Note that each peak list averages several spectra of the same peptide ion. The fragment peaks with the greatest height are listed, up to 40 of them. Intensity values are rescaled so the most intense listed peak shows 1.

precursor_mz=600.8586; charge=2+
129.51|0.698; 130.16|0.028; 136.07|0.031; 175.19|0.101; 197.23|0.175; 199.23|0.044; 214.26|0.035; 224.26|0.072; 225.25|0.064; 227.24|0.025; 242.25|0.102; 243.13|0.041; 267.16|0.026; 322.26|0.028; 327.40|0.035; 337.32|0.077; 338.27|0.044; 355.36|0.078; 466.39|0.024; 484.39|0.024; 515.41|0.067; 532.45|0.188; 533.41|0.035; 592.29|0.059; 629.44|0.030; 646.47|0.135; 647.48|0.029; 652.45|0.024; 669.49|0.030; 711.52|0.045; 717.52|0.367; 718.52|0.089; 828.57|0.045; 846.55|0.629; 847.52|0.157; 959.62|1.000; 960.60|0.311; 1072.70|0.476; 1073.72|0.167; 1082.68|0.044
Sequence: KLIEANPLFR
Conf.: almost certain, 99%
Alternative assignments: n/a
Calculated mass: 1199.7026 Da | Order not shown by the fragments: P7-L8
Annotation:
ion	m/z
y1	175.19
a2	214.26
b2-H2O	224.26
b2	242.25
y2	322.26
a3	327.40
b3-H2O	337.32
b3	355.36
b4-H2O	466.39
b4	484.39
y4-NH3	515.41
y4	532.45
y4 iso1	533.41
y5-NH3	629.44
y5	646.47
y5 iso1	647.48
b6-NH3	652.45
b6	669.49
y6	717.52
y6 iso1	718.52
y7-H2O	828.57
y7	846.55
y7 iso1	847.52
y8	959.62
y8 iso1	960.60
y9	1072.70
y9 iso1	1073.72

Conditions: Source species: Zea mays. Fragmentation technique: HCD. MS2 resolution: low (0.5 m/z tolerance).